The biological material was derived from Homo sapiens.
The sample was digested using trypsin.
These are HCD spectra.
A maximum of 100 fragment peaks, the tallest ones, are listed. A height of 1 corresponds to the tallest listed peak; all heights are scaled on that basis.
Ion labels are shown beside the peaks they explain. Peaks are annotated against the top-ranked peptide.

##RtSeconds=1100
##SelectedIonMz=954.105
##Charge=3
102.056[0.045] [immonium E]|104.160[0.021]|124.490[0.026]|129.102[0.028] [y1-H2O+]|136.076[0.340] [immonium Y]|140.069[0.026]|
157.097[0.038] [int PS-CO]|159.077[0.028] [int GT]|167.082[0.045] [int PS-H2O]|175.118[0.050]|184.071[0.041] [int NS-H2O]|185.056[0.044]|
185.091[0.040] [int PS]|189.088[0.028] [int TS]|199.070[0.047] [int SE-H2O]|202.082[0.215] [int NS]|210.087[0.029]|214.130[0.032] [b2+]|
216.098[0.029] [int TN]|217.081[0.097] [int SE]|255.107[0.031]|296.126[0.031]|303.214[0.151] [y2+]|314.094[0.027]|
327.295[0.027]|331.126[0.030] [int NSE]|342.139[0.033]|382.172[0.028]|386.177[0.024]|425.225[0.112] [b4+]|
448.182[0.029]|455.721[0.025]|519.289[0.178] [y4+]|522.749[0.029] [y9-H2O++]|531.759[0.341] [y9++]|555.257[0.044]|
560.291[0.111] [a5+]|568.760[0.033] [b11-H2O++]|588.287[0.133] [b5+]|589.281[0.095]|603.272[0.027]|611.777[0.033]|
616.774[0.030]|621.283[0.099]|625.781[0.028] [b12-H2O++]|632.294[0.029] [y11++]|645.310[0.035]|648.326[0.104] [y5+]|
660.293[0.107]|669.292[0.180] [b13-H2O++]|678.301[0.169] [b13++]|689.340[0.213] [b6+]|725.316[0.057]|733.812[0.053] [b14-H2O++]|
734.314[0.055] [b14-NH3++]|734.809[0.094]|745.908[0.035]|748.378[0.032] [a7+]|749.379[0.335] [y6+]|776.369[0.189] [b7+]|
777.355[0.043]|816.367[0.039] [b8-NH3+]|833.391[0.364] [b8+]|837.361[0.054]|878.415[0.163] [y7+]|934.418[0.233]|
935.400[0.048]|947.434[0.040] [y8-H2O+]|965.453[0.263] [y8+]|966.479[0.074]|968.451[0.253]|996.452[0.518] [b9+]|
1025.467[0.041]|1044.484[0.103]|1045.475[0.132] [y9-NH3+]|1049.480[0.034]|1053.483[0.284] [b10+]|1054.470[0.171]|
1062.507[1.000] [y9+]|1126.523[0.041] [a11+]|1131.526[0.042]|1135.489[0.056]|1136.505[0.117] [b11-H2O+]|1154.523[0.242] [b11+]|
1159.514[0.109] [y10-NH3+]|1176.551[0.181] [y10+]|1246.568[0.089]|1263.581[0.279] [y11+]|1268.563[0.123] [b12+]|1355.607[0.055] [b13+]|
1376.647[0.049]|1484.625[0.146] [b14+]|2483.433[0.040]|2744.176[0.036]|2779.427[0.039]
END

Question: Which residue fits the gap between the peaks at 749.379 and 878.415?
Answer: A difference of 129.036 is observed; it matches glutamate (E), residue mass 129.043.

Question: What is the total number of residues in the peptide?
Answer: The peptide is 26 residues long.

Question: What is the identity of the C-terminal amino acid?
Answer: K (lysine).

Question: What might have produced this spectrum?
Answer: RGPNYTSGYGTNSELSNPSETESERK - firm